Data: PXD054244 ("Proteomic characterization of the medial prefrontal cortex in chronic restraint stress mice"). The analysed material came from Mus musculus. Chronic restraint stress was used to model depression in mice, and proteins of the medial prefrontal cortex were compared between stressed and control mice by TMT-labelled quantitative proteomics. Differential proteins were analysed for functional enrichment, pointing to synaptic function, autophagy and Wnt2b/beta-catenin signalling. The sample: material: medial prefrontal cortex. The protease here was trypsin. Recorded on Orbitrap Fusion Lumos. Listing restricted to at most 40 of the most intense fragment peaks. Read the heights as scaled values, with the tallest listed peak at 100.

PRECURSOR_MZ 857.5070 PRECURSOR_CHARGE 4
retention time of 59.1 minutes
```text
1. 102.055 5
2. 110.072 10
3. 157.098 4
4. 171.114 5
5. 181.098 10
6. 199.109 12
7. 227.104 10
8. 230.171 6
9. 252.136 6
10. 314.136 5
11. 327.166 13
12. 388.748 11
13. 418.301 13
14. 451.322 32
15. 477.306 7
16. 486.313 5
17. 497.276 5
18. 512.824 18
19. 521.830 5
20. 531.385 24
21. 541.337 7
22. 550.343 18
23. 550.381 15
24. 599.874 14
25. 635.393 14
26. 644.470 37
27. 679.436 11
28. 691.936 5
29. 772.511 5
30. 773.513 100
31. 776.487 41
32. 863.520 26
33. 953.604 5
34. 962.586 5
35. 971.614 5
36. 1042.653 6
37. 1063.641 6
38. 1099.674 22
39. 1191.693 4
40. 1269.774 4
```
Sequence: [TMTpro]-LLIEPTAGVALAAVLSQHFQTVSPEVK[TMTpro] - almost certain
Mods: a TMTpro tag on the N-terminus and a TMTpro tag on K27; Precursor error: +6.0 ppm; Bond coverage: 15 of 26; From protein: Serine racemase (Srr, Q9QZX7); Residues: 280-306; Taxon: Mus musculus; Observed mass: 3425.999 Da; Order not fixed by the main ion series: P5-T6, V9-A10, L11-F19, E25-V26
Interpreted peaks: 102.055 -> immonium E | 110.072 -> immonium H | 157.098 -> internal-GV | 171.114 -> internal-VA | 181.098 -> internal-PT-H2O | 199.109 -> internal-PT | 227.104 -> internal-EP | 314.136 -> internal-SPE | 327.166 -> internal-PTAG | 388.748 -> y4(2+) | 418.301 -> b1 | 451.322 -> y1 | 497.276 -> internal-PTAGVA | 531.385 -> b2 | 644.470 -> b3 | 679.436 -> y3 | 773.513 -> b4 | 776.487 -> y4 | 863.520 -> y5 | 953.604 -> b6-H2O | 962.586 -> y6 | 971.614 -> b6 | 1042.653 -> b7 | 1063.641 -> y7 | 1099.674 -> b8 | 1191.693 -> y8 | 1269.774 -> b10